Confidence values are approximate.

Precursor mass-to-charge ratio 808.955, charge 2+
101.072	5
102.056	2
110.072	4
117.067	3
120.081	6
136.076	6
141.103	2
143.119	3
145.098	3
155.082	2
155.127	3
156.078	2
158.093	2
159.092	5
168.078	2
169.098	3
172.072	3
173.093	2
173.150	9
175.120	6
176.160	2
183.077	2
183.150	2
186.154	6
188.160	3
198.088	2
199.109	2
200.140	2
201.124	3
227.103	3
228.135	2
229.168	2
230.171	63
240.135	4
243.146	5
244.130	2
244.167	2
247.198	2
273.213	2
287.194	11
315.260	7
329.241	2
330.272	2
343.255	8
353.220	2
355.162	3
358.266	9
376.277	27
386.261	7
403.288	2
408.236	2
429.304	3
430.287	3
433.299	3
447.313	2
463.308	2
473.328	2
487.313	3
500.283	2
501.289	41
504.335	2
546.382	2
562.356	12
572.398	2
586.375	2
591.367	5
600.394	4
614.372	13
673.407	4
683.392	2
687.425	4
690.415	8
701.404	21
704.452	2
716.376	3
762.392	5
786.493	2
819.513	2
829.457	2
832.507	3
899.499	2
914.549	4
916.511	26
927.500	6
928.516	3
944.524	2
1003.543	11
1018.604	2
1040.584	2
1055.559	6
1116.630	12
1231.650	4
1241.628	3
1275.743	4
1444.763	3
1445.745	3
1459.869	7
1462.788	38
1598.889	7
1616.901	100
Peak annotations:
mz,ion
101.072,Imm-Q
102.056,Imm-E
159.092,Imm-W
230.171,intact tag
287.194,b1
355.162,internal PEQ
358.266,a2
376.277,y1
386.261,b2
501.289,b3
562.356,y2
586.375,a4
614.372,b4
673.407,a5
683.392,b5-H2O
690.415,y3
701.404,b5
899.499,a7
916.511,y5
927.500,b7
1003.543,y6
1055.559,b8
1116.630,y7
1231.650,y8
1241.628,b9
1616.901,parent
ID: (+229.16)-GVDLSPEQWK(+229.16) [high]
Monoisotopic mass: 1615.8976 Da; Explained intensity: 60%; Cleavages seen: 8 of 9; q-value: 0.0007; Protein match: Aminotransferase (tyrB1, Q0KCH9); Protein positions: 188-197; Termini: one end was not made by the enzyme

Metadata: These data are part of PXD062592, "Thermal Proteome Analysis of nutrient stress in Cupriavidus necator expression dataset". The sample was obtained from Cupriavidus necator H16. Experimental condition: strain: H16; material: cells. Proteins were cut into peptides with trypsin. Note that the instrument was Q Exactive. Fragment m/z values are singly charged equivalents where a charge could be assigned, and as recorded otherwise.